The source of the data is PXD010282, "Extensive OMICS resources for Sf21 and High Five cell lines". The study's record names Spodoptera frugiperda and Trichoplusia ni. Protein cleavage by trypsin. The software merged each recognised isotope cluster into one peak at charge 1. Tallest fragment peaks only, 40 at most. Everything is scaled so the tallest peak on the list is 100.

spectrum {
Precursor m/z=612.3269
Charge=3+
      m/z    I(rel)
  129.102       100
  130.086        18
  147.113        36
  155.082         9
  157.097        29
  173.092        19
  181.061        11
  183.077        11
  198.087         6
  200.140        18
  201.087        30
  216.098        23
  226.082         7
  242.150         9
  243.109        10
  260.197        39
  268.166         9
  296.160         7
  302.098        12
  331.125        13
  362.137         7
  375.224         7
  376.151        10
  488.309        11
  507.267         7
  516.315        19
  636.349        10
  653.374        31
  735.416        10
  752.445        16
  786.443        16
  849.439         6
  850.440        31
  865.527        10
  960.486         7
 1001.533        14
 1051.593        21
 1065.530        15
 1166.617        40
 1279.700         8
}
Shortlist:
  EAIQNLN(+0.98)GEIVHGQAIK | secure
Mods: deamidation on N7
Error: +0.2 ppm
Share of listed intensity explained: 66%
Bond coverage: 10 of 16
Source protein: RNA-binding protein lark isoform X1 (LOC118271581, A0A2H1VW38)
Protein positions: 55-71
Stretches of unproven order: E1-A2, I3-N5, G8-E9, G13-A15
Annotation:
ion	m/z
y1	147.113
y2	260.197
y5	516.315
y6	653.374
y7	752.445
y8	865.527
y10	1051.593
y11	1166.617
y12	1279.700
b2	201.087
y1-H2O	129.102
y1-NH3	130.086
y6-NH3	636.349
y7-NH3	735.416
b2-H2O	183.077
b3-H2O	296.160
b10-H2O	1065.530
a2	173.092
IQ internal	242.150
QN internal	243.109
N(+0.98)GE internal	302.098